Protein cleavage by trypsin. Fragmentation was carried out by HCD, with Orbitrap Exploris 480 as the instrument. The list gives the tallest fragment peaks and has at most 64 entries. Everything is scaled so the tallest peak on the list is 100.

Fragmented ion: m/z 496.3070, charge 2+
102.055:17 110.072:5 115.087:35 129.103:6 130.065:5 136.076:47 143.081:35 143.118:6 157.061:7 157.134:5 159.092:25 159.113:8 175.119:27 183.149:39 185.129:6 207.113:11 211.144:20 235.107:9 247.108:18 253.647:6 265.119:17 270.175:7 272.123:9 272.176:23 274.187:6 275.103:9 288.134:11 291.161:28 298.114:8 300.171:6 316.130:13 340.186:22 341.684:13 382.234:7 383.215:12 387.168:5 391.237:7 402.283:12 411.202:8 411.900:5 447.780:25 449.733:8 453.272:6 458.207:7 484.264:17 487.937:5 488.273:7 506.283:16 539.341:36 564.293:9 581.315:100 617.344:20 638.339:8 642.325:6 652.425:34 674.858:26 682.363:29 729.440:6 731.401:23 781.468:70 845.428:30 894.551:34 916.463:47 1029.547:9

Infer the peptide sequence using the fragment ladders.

The neutral mass of the precursor (m/z 496.3070, 2+) is 990.599 Da.

Take water plus a proton (19.018) as the start and read the y series from the C-terminus:
y1 175.119: +156.101 = R
y2 274.187: +99.068 = V
y3 402.283: +128.096 = K
y4 539.341: +137.058 = H
y5 652.425: +113.084 = L/I
y6 781.468: +129.043 = E
y7 894.551: +113.083 = L/I
The gap from the last y ion to the whole peptide (MH+) is 97.06, which corresponds to P

Reading from the N-terminal end, the b series starts at a proton (1.007):
b2 211.144: +210.137 = a mass that would fit L/I + P
b3 340.186: +129.042 = E
b4 453.272: +113.086 = L/I

Peptide: PLELHKVR | calculated mass: 990.597 Da. Telling L from I takes more than these masses.

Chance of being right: 99%
What each peak is: 175.119 [y1]; 274.187 [y2]; 402.283 [y3]; 539.341 [y4]; 270.175 [y4²⁺]; 652.425 [y5]; 781.468 [y6]; 391.237 [y6²⁺]; 894.551 [y7]; 447.780 [y7²⁺]; 211.144 [b2]; 340.186 [b3]; 453.272 [b4]; 382.234 [y6-H2O²⁺]; 183.149 [a2]; 102.055 [imm E]; 110.072 [imm H]